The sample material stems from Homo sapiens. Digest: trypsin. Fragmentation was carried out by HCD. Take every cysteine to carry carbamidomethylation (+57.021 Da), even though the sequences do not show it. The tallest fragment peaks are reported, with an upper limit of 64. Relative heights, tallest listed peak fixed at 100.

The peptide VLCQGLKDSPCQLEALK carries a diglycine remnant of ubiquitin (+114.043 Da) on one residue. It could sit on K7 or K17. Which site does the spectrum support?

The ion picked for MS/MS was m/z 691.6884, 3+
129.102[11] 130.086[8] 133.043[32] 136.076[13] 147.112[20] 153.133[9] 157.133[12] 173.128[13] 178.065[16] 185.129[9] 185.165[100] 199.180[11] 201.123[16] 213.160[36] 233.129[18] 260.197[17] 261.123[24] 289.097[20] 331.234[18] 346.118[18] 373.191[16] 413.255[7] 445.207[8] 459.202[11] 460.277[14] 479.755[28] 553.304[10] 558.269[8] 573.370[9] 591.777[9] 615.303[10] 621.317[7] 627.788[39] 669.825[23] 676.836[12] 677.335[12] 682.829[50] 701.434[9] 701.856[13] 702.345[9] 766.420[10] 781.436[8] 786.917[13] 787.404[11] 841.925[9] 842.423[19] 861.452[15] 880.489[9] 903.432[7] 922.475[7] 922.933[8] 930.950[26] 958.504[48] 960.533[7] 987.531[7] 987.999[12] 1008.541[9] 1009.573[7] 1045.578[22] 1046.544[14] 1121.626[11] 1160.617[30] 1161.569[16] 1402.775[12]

K7 carries the modification: VLCQGLK(+114.04)DSPCQLEALK. Judged by y1 at 147.112, y2 at 260.197 and y3 at 331.234, the fit is to K7 and not to K17.

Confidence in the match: firm
Peak identities: 147.112 -> y1, 260.197 -> y2, 331.234 -> y3, 460.277 -> y4, 861.452 -> y7, 958.504 -> y8, 479.755 -> y8(2+), 701.856 -> y11(2+), 786.917 -> y13(2+), 930.950 -> y15(2+), 213.160 -> b2, 373.191 -> b3, 558.269 -> b5, 129.102 -> y1-H2O, 130.086 -> y1-NH3, 841.925 -> y14-H2O(2+), 842.423 -> y14-NH3(2+), 185.165 -> a2, 157.133 -> internal AL-CO, 185.129 -> internal AL, 289.097 -> internal CQ, 346.118 -> internal CQG, 413.255 -> internal GLK(+114.04), 445.207 -> internal K(+114.04)DS, 459.202 -> internal LCQG, 133.043 -> imm C(cam)